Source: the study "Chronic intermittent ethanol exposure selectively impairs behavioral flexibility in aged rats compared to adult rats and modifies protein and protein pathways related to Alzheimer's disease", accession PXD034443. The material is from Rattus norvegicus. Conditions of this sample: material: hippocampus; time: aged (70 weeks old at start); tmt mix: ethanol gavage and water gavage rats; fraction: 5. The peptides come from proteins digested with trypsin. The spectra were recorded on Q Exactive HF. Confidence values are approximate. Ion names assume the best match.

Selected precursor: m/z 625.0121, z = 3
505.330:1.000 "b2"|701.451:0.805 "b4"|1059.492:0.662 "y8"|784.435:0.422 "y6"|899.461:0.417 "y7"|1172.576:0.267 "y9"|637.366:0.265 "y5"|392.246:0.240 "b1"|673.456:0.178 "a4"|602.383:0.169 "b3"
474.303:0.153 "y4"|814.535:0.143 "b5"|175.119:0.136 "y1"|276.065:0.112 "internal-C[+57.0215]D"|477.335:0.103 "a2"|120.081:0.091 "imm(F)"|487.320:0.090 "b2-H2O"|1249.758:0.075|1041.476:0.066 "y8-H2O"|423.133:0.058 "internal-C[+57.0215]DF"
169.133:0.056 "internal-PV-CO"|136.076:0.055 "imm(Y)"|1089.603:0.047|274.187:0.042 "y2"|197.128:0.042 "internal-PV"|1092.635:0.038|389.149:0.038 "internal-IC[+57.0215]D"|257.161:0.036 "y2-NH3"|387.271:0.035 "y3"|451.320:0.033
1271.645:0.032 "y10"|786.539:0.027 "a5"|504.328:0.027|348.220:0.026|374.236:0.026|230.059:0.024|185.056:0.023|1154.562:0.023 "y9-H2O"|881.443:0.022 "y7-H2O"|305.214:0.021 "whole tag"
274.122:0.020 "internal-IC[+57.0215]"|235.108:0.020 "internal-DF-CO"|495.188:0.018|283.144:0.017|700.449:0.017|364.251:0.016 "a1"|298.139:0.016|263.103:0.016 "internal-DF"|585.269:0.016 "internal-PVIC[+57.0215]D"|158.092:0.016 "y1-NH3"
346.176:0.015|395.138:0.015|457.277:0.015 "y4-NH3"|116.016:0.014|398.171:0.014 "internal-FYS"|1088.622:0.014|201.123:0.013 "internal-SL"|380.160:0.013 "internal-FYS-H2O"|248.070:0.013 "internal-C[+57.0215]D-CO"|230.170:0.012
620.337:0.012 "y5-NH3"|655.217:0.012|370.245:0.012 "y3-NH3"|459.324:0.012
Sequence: [+304.2071]-SIPVIC[+57.0215]DFYSLVR, very high, 99%
PTMs: a TMTpro tag on the N-terminus and carbamidomethylation on C6
Elemental formula: C80[13C]7H138N18[15N]2O23S
Monoisotopic mass: 1872.0140 Da
Error: +0.3 ppm
Explained intensity: 93%
Cleavages seen: 12 of 12
Protein match: Inactive hydroxysteroid dehydrogenase-like protein 1 (Hsdl1, Q4V8B7)
Residues: 37-49
Protein's organism: Rattus norvegicus
Order not fixed by the main ion series: none